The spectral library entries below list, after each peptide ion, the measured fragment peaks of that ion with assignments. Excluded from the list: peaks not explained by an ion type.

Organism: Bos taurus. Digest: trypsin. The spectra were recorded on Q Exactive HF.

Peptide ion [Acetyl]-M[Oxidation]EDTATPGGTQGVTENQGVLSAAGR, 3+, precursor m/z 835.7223
x = 190.054 h = 697 assignment = b1
x = 232.141 h = 187 assignment = y2
x = 303.179 h = 124 assignment = y3
x = 313.148 h = 103 assignment = int TPGG
x = 328.112 h = 215 assignment = int EDT-H2O
x = 346.122 h = 168 assignment = int EDT
x = 374.216 h = 193 assignment = y4
x = 461.246 h = 383 assignment = y5
x = 517.161 h = 361 assignment = b4-H2O
x = 535.168 h = 356 assignment = b4
x = 574.331 h = 517 assignment = y6
x = 588.195 h = 468 assignment = b5-H2O
x = 707.248 h = 155 assignment = b6
x = 730.415 h = 383 assignment = y8
x = 899.958 h = 999 assignment = y19 2+
x = 972.520 h = 325 assignment = y10
x = 1101.563 h = 170 assignment = y11
x = 1202.622 h = 470 assignment = y12
x = 1358.699 h = 197 assignment = y14
Confidence: secure, 99%

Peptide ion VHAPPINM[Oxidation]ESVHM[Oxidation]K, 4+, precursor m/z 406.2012
x = 129.102 h = 999 assignment = y1-H2O
x = 130.086 h = 279 assignment = y1-NH3
x = 147.113 h = 474 assignment = y1
x = 237.132 h = 346 assignment = b2
x = 251.640 h = 207 assignment = b5 2+
x = 294.146 h = 260 assignment = y2
x = 308.170 h = 472 assignment = b3
x = 431.205 h = 217 assignment = y3
x = 438.727 h = 398 assignment = b8 2+
x = 472.213 h = 231 assignment = y8-CH4SO 2+
x = 502.277 h = 375 assignment = b5
x = 504.214 h = 215 assignment = y8 2+
x = 617.306 h = 149 assignment = y5
Confidence: secure, 99%